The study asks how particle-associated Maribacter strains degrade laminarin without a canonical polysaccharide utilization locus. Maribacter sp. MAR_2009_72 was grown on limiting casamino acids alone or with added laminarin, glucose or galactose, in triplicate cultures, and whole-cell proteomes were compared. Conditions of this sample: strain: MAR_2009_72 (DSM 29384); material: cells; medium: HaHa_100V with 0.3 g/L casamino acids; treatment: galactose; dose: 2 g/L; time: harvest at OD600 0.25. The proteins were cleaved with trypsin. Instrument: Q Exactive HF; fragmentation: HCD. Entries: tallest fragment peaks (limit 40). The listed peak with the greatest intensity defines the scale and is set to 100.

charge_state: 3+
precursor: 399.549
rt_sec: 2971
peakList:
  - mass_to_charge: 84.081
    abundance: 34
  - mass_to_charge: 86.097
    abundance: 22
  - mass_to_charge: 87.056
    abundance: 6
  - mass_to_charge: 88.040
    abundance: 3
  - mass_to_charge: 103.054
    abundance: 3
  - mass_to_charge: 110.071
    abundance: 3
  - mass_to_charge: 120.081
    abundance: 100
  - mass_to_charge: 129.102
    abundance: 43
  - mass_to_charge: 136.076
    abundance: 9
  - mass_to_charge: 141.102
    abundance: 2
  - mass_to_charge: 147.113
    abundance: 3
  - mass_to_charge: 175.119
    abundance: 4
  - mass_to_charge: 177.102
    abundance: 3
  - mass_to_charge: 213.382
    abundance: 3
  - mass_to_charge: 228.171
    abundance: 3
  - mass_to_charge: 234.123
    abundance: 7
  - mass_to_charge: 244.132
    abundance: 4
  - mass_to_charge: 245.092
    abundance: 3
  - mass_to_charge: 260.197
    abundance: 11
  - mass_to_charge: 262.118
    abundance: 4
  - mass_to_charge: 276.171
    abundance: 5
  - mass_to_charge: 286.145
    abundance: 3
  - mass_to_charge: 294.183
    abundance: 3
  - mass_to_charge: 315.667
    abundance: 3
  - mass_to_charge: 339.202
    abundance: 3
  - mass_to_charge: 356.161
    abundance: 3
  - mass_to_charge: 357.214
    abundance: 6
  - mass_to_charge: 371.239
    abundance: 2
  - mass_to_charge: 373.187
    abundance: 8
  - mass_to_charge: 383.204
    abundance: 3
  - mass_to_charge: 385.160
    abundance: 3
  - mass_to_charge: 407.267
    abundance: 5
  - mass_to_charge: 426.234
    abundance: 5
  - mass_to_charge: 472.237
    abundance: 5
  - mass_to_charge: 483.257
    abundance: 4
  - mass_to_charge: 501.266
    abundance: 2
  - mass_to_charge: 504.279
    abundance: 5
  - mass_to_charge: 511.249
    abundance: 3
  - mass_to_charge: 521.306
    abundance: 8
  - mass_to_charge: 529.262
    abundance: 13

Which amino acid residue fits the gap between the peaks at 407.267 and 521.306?
They sit 114.039 apart, and that matches asparagine (N) (residue mass 114.043).

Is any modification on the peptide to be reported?
No modification to report.

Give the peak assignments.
{"260.20": "y2 +KI", "407.27": "y3 +F", "521.31": "y4 +N", "228.17": "b2 +KV", "357.21": "b3 +E", "472.24": "b4 +D", "529.26": "b5 +G", "504.28": "y4-NH3", "339.20": "b3-H2O", "511.25": "b5-H2O", "501.27": "a5", "234.12": "internal-FN-CO", "262.12": "internal-FN", "276.17": "internal-FK", "84.08": "imm(K-NH3)", "86.10": "imm(L/I)", "87.06": "imm(N)", "88.04": "imm(D)", "120.08": "imm(F)"}

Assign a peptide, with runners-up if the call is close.
KVEDGFNFKI (0.99)

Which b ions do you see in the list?
b2, b3, b4 and b5.

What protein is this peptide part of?
DNA mismatch repair protein MutT (CJ263_02700, A0A223VAX3, Maribacter cobaltidurans), residues 221 to 230 (shared; other genes: 1).